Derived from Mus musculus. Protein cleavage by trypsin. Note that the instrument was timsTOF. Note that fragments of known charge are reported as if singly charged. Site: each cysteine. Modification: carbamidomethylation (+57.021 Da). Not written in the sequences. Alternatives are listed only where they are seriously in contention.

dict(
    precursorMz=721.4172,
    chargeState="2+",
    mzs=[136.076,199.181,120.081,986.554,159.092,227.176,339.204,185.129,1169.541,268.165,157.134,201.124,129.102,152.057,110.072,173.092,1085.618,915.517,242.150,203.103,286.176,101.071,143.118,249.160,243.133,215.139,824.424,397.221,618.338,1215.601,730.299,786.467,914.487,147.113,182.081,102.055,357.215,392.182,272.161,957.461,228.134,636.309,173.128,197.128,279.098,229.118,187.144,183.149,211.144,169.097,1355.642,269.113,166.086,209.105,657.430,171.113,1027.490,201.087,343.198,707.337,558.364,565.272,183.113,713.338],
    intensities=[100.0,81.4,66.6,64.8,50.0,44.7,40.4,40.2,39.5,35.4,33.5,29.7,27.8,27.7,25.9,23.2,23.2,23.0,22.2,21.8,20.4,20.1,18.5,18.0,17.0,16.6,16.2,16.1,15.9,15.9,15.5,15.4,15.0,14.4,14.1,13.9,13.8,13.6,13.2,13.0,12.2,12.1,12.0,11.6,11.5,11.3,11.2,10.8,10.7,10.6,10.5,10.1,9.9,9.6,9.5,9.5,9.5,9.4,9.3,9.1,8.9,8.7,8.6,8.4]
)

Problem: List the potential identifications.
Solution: ALTAVAEEVNAILK (prob. 0.99)

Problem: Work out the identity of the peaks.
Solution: E immonium (102.055); y1-H2O (129.102); y1 (147.113); a2 (157.134); b2 (185.129); AVA internal (242.150); b3-H2O (268.165); TAV internal (272.161); b3 (286.176); b4-H2O (339.204); TAVA internal (343.198); b4 (357.215); y5 (558.364); y6 (657.430); y7 (786.467); y8 (915.517); y9 (986.554); y10 (1085.618)

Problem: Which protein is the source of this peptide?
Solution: Receptor-type tyrosine-protein phosphatase-like N (Ptprn, Q60673), residues 962 to 975; number of other genes with the same peptide: 1.

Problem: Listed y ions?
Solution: y1, y5, y6, y7, y8, y9 and y10.